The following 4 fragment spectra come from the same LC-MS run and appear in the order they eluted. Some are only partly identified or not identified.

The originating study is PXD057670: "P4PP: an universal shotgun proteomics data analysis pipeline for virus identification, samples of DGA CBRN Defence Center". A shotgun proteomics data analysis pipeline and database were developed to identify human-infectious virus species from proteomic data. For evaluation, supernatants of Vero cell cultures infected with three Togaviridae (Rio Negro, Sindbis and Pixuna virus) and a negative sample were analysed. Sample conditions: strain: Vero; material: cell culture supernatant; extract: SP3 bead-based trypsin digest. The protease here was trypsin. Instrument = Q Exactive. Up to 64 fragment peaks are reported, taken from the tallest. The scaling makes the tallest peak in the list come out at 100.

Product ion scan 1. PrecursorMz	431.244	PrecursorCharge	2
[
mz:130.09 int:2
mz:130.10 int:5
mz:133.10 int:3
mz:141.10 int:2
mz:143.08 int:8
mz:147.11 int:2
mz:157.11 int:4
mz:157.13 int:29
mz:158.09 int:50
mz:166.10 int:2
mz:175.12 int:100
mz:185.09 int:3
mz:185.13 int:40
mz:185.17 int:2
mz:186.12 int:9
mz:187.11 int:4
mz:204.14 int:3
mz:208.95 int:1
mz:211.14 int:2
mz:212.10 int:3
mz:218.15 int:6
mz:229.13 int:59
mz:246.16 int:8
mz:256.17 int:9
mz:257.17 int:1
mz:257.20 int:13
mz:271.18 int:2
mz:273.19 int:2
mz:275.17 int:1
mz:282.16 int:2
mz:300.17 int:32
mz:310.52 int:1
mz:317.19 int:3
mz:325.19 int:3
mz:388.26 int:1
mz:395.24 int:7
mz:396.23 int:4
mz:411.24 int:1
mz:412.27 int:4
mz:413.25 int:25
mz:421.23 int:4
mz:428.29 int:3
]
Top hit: not identified

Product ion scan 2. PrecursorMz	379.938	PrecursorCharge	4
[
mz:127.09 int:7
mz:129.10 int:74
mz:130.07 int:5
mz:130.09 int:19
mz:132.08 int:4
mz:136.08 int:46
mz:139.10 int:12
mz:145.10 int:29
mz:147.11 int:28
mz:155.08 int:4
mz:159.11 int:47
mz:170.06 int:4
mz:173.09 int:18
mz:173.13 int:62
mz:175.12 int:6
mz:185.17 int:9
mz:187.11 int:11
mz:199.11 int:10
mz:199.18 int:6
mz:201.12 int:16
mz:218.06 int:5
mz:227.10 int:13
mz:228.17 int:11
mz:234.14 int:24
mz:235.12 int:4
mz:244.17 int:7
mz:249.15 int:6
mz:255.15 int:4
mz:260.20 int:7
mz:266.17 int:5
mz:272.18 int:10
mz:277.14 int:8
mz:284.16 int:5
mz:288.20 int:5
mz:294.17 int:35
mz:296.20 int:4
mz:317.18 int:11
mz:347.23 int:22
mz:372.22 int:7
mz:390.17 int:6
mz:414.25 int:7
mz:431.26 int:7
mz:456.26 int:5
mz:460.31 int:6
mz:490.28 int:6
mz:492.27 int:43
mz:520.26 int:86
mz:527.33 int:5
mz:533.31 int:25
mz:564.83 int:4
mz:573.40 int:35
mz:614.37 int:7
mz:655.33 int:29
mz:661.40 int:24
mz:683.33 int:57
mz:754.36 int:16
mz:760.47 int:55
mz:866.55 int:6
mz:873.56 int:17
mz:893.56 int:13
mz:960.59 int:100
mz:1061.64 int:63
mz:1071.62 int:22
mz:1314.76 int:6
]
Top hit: unidentified

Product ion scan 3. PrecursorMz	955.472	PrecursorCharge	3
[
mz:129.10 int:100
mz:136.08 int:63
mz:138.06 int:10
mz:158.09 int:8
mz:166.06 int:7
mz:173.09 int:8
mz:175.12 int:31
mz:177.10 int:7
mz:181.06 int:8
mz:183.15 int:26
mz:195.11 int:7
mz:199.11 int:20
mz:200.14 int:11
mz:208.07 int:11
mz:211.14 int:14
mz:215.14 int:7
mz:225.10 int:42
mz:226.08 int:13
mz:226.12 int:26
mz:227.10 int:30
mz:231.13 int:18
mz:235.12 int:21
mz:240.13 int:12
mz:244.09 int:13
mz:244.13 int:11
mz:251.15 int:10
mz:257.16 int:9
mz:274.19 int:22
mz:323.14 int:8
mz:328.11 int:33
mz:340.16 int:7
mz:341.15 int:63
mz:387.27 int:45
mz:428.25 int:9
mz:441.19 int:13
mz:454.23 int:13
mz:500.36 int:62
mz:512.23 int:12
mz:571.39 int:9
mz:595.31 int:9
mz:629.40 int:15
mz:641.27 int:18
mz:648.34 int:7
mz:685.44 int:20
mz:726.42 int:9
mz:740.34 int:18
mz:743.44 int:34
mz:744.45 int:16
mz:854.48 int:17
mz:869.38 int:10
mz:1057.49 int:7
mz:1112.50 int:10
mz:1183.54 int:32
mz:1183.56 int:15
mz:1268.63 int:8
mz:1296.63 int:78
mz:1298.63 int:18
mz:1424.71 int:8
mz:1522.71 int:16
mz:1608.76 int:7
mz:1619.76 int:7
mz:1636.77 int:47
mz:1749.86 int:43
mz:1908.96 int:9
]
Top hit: not identified

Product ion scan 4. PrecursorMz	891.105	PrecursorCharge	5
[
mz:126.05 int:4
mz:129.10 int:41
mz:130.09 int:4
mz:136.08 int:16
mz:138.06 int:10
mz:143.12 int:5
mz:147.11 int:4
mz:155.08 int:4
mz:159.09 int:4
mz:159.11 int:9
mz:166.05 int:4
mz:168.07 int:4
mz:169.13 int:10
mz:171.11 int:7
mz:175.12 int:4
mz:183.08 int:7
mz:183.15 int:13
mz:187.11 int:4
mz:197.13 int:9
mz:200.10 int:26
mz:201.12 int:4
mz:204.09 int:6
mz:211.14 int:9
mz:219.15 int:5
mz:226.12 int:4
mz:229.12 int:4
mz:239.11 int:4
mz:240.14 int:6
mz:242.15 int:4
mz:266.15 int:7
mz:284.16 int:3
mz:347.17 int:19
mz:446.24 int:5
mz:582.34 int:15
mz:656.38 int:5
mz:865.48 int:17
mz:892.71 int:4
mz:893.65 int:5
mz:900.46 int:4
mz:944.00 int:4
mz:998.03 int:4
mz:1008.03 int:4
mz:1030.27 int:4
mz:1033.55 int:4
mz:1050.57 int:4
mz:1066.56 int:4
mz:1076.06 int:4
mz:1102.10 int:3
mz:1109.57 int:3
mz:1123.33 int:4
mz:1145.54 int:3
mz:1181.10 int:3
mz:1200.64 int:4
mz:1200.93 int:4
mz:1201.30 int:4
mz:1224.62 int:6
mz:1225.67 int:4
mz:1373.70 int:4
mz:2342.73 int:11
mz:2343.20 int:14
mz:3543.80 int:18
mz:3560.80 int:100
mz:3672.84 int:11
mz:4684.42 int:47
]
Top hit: unknown